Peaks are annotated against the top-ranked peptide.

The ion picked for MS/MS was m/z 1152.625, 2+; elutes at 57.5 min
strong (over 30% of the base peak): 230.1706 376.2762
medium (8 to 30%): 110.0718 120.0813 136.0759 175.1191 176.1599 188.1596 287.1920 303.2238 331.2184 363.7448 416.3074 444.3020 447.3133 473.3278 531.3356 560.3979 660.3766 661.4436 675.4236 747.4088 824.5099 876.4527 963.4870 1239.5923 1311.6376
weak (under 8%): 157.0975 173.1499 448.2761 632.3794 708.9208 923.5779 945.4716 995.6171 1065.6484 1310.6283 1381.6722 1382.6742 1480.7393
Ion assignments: 376.2762: y1; 447.3133: y2; 560.3979: y3; 661.4436: y4; 824.5099: y5; 923.5779: y6; 1065.6484: y8; 331.2184: b1; 444.3020: b2; 531.3356: b3; 660.3766: b4; 747.4088: b5; 876.4527: b6; 963.4870: b7; 1239.5923: b9; 1310.6283: b10; 1381.6722: b11; 1480.7393: b12; 945.4716: b7-H2O; 303.2238: a1; 416.3074: a2; 632.3794: a4; 120.0813: immonium F; 136.0759: immonium Y; 230.1706: tag ion; 1311.6376: b10 isotope; 1382.6742: b11 isotope
Candidates, best first: {"[+229.1629]-TLSESESFEAAVYTLAK[+229.1629]": "99%"}
Mods: a TMT 6/10/11-plex tag on the N-terminus and a TMT 6/10/11-plex tag on K17; Monoisotopic mass: 2303.2302 Da; Backbone bonds with an ion: 15 of 16; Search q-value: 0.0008; From protein: N-acylethanolamine-hydrolyzing acid amidase (Naaa, Q9D7V9); Precursor neutral mass: 2303.235 Da

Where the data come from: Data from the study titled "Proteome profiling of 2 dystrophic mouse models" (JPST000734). The sample comes from Mus musculus. The sample: strain: C57BL/6 background; material: tibialis anterior muscle; health: mixed: healthy and Duchenne muscular dystrophy models; multiplexed genotypes: wild type, mdx, mdx52 (3 mice each); fraction: IEF fraction 36. Enzymatic digestion was performed using trypsin. MS/MS on Q Exactive, fragmentation by HCD.